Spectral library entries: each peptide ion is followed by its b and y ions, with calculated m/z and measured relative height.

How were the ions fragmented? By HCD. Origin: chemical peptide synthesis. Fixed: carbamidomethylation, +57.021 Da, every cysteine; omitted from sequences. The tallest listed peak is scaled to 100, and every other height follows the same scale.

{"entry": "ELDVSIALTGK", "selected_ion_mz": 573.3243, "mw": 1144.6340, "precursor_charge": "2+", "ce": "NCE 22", "peak_mz": [147.113, 204.134, 243.134, 301.697, 305.182, 345.213, 358.161, 394.747, 418.266, 452.261, 457.229, 489.303, 508.803, 544.261, 602.387, 657.345, 689.419, 728.383, 788.488, 841.467, 903.515, 942.514, 999.536, 1016.599], "rel_int": [1, 8, 14, 1, 15, 1, 10, 3, 11, 3, 6, 35, 1, 2, 23, 1, 100, 1, 13, 1, 35, 1, 1, 1], "assignment": ["y(1)", "y(2)", "b(2)", "y(6)(2+)", "y(3)", "y(7)(2+)", "b(3)", "y(8)(2+)", "y(4)", "y(9)(2+)", "b(4)", "y(5)", "y(10)(2+)", "b(5)", "y(6)", "b(6)", "y(7)", "b(7)", "y(8)", "b(8)", "y(9)", "b(9)", "b(10)", "y(10)"]}

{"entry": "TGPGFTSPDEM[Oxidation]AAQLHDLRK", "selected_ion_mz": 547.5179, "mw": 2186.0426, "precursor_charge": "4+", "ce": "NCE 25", "peak_mz": [147.113, 159.076, 256.129, 261.161, 313.151, 334.696, 351.205, 391.238, 400.217, 416.298, 443.231, 455.267, 460.219, 490.785, 513.924, 526.304, 531.325, 542.935, 561.267, 576.618, 599.822, 644.648, 648.299, 664.343, 668.384, 676.998, 696.006, 721.856, 770.383, 781.468, 813.899, 860.378, 864.423, 909.526, 989.421], "rel_int": [1, 5, 1, 1, 2, 1, 1, 1, 4, 3, 5, 1, 9, 15, 100, 30, 1, 18, 6, 2, 25, 1, 8, 14, 2, 11, 2, 15, 40, 1, 5, 6, 2, 1, 2], "assignment": ["y(1)", "b(2)", "b(3)", "y(6)(3+)", "b(4)", "y(5)(2+)", "y(9)(3+)", "y(6)(2+)", "y(10)(3+)", "y(3)", "y(11)(3+)", "y(7)(2+)", "b(5)", "y(8)(2+)", "y(13)(3+)", "y(9)(2+)", "y(4)", "y(14)(3+)", "b(6)", "y(15)(3+)", "y(10)(2+)", "y(17)(3+)", "b(7)", "y(11)(2+)", "y(5)", "y(18)(3+)", "y(19)(3+)", "y(12)(2+)", "y(13)(2+)", "y(6)", "y(14)(2+)", "b(9)", "y(15)(2+)", "y(7)", "b(10)"]}

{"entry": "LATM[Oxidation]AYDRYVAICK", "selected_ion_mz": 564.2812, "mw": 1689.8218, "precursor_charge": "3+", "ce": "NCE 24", "peak_mz": [147.113, 185.128, 286.176, 307.143, 433.212, 455.252, 491.265, 512.766, 590.333, 594.298, 629.816, 703.334, 753.396, 753.858, 789.376], "rel_int": [7, 34, 7, 6, 4, 4, 14, 4, 8, 14, 28, 28, 8, 100, 49], "assignment": ["y(1)", "b(2)", "b(3)", "y(2)", "b(4)", "y(7)(2+)", "y(4)", "y(8)(2+)", "y(5)", "y(9)(2+)", "y(10)(2+)", "y(11)(2+)", "y(6)", "y(12)(2+)", "y(13)(2+)"]}

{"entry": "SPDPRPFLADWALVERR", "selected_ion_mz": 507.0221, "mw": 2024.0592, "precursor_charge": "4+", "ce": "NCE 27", "peak_mz": [166.114, 175.119, 185.092, 277.140, 300.119, 331.220, 372.230, 399.201, 455.743, 465.269, 491.261, 491.605, 522.783, 543.639, 553.273, 558.301, 575.990, 614.332, 614.844, 646.683, 677.333, 736.904, 910.478], "rel_int": [3, 1, 6, 1, 9, 1, 1, 1, 1, 5, 1, 1, 3, 1, 1, 5, 100, 8, 1, 6, 1, 2, 1], "assignment": ["y(2)(2+)", "y(1)", "b(2)", "b(5)(2+)", "b(3)", "y(2)", "y(6)(2+)", "b(7)(2+)", "b(8)(2+)", "y(7)(2+)", "b(9)(2+)", "y(12)(3+)", "y(8)(2+)", "y(13)(3+)", "b(5)", "y(9)(2+)", "y(14)(3+)", "y(15)(3+)", "y(10)(2+)", "y(16)(3+)", "b(12)(2+)", "y(12)(2+)", "b(8)"]}

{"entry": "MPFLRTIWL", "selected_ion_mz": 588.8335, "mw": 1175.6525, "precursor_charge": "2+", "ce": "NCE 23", "peak_mz": [132.102, 229.101, 318.181, 376.169, 474.787, 523.313, 688.414, 801.498, 859.486, 948.567], "rel_int": [56, 7, 20, 6, 6, 100, 8, 16, 36, 48], "assignment": ["y(1)", "b(2)", "y(2)", "b(3)", "y(7)(2+)", "y(8)(2+)", "y(5)", "y(6)", "b(7)", "y(7)"]}

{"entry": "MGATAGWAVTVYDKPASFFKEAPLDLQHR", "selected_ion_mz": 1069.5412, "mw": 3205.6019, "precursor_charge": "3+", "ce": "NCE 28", "peak_mz": [175.119, 189.069, 260.106, 361.154, 489.213, 553.320, 668.347, 746.329, 845.397, 878.484, 942.510, 949.521, 1000.023, 1065.030, 1078.564, 1081.555, 1131.089, 1181.613, 1206.659, 1213.596, 1231.147, 1266.666, 1327.652, 1359.706, 1388.216, 1423.735, 1500.796, 1755.918], "rel_int": [36, 12, 18, 17, 9, 48, 9, 20, 16, 100, 55, 46, 20, 9, 33, 49, 36, 80, 17, 7, 64, 88, 10, 19, 52, 22, 10, 36], "assignment": ["y(1)", "b(2)", "b(3)", "b(4)", "b(6)", "y(4)", "y(5)", "b(8)", "b(9)", "y(7)", "y(16)(2+)", "y(8)", "y(17)(2+)", "b(20)(2+)", "y(9)", "y(18)(2+)", "y(19)(2+)", "y(20)(2+)", "y(10)", "b(23)(2+)", "y(21)(2+)", "y(22)(2+)", "b(25)(2+)", "y(23)(2+)", "y(24)(2+)", "y(25)(2+)", "y(12)", "y(15)"]}

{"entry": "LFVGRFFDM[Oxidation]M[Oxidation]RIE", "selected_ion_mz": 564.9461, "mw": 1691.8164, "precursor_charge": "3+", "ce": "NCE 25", "peak_mz": [148.060, 261.160, 356.162, 360.228, 413.675, 417.246, 417.250, 491.761, 564.281, 565.279, 638.794, 638.796, 667.305, 711.316, 716.839, 716.847, 720.419, 773.389, 790.373, 826.343, 973.412, 982.515], "rel_int": [1, 17, 1, 1, 1, 1, 1, 1, 1, 7, 1, 1, 23, 2, 100, 100, 1, 1, 26, 1, 1, 1], "assignment": ["y(1)", "b(2)", "y(5)(2+)", "b(3)", "y(6)(2+)", "y(3)", "b(4)", "b(8)(2+)", "y(4)", "b(9)(2+)", "y(9)(2+)", "b(10)(2+)", "y(10)(2+)", "y(5)", "y(11)(2+)", "b(11)(2+)", "b(6)", "b(12)(2+)", "y(12)(2+)", "y(6)", "y(7)", "b(8)"]}

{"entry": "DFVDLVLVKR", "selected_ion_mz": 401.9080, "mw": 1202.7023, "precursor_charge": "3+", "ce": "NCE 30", "peak_mz": [175.119, 258.187, 263.103, 303.214, 307.721, 362.171, 364.263, 402.282, 421.777, 471.311, 477.198, 515.366, 614.435, 727.519, 842.546], "rel_int": [20, 4, 11, 7, 10, 1, 11, 100, 21, 13, 1, 55, 35, 17, 19], "assignment": ["y(1)", "y(4)(2+)", "b(2)", "y(2)", "y(5)(2+)", "b(3)", "y(6)(2+)", "y(3)", "y(7)(2+)", "y(8)(2+)", "b(4)", "y(4)", "y(5)", "y(6)", "y(7)"]}

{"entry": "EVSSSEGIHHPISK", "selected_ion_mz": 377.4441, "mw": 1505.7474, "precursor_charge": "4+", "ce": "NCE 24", "peak_mz": [147.113, 222.644, 229.118, 234.145, 291.174, 296.840, 347.229, 359.703, 368.865, 397.875, 416.245, 426.886, 444.282, 444.756, 509.277, 552.793, 581.341, 596.309, 639.826, 718.399, 888.505], "rel_int": [5, 14, 3, 16, 5, 2, 3, 19, 13, 13, 3, 18, 24, 37, 23, 100, 10, 37, 3, 7, 3], "assignment": ["y(1)", "y(4)(2+)", "b(2)", "y(2)", "y(5)(2+)", "y(8)(3+)", "y(3)", "y(6)(2+)", "y(10)(3+)", "y(11)(3+)", "y(7)(2+)", "y(12)(3+)", "y(4)", "y(8)(2+)", "y(9)(2+)", "y(10)(2+)", "y(5)", "y(11)(2+)", "y(12)(2+)", "y(6)", "y(8)"]}

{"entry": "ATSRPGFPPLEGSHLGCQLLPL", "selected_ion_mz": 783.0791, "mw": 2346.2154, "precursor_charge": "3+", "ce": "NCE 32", "peak_mz": [229.155, 342.239, 359.188, 407.714, 416.225, 456.240, 512.782, 577.304, 717.368, 717.860, 774.402, 802.913, 814.421, 882.928, 946.957, 1003.499, 1024.557, 1060.041, 1153.600, 1210.621, 1297.654, 1434.712, 1547.797], "rel_int": [100, 2, 1, 4, 5, 1, 1, 1, 15, 8, 8, 6, 1, 13, 42, 33, 2, 13, 5, 1, 4, 4, 1], "assignment": ["y(2)", "y(3)", "b(7)(2+)", "b(8)(2+)", "b(4)", "b(9)(2+)", "b(10)(2+)", "b(11)(2+)", "b(7)", "b(14)(2+)", "b(15)(2+)", "b(16)(2+)", "b(8)", "b(17)(2+)", "b(18)(2+)", "b(19)(2+)", "b(10)", "b(20)(2+)", "b(11)", "b(12)", "b(13)", "b(14)", "b(15)"]}